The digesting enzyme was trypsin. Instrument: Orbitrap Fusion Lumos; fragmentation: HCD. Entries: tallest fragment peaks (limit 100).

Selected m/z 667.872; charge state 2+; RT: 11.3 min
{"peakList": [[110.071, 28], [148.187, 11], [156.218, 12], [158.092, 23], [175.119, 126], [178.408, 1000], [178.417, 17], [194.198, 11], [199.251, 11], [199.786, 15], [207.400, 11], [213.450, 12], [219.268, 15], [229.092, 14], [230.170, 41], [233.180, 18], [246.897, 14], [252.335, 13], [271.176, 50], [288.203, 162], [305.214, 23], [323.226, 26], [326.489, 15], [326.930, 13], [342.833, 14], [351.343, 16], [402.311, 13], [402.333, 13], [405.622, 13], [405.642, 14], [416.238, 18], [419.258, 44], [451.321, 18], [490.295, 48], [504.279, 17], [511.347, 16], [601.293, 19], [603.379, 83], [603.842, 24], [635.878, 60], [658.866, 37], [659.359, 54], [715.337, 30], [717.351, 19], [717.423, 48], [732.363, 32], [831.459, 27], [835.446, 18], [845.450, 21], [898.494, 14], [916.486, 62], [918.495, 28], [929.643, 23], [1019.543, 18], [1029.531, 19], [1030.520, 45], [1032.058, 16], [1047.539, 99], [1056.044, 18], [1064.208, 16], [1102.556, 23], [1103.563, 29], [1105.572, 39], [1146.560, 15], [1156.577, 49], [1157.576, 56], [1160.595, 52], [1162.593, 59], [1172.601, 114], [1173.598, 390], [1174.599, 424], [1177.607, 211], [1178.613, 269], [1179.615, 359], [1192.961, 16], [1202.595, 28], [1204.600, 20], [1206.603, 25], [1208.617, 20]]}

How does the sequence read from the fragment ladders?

Precursor record: m/z 667.872 | charge 2+ | neutral mass 1333.729 Da.

The y series is read from the C-terminus and starts from water plus a proton (19.018):
y1 175.119: +156.101 = R
y2 288.203: +113.084 = L/I
y4 504.279: +216.076 = a mass that would fit D + T, or E + S
y6 732.363: +228.084 = a mass that would fit M + P, or N + N
y7 845.450: +113.087 = L/I
y8 916.486: +71.036 = A
Last y ion to MH+: 418.25 = N with the terminal +304.21

b ions: N-terminus first, starting mass one proton (1.007):
b1 419.258: +418.251 = N with the terminal +304.21
b2 490.295: +71.037 = A
b3 603.379: +113.084 = L/I
b4 717.423: +114.044 = N
b5 831.459: +114.036 = N
b6 918.495: +87.036 = S
b7 1047.539: +129.044 = E
From the last b ion to the whole peptide (MH+, less water): 269.19 = a mass that would fit L/I + R

Assigned peptide [TMTpro]-NAINNSEIR, theoretical mass 1333.727 Da. Note that the steps do not separate L from I.

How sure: confident
Peaks accounted for: 158.092 is y_1-NH3; 175.119 is y_1; 271.176 is y_2-NH3; 288.203 is y_2; 305.214 is whole tag; 419.258 is b_1; 490.295 is b_2; 504.279 is y_4; 601.293 is y_5-NH3; 603.379 is b_3; 658.866 is prec-H2O++; 659.359 is prec-NH3++; 715.337 is y_6-NH3; 717.423 is b_4; 732.363 is y_6; 831.459 is b_5; 845.450 is y_7; 916.486 is y_8; 918.495 is b_6; 1019.543 is a_7; 1029.531 is b_7-H2O; 1030.520 is b_7-NH3; 1047.539 is b_7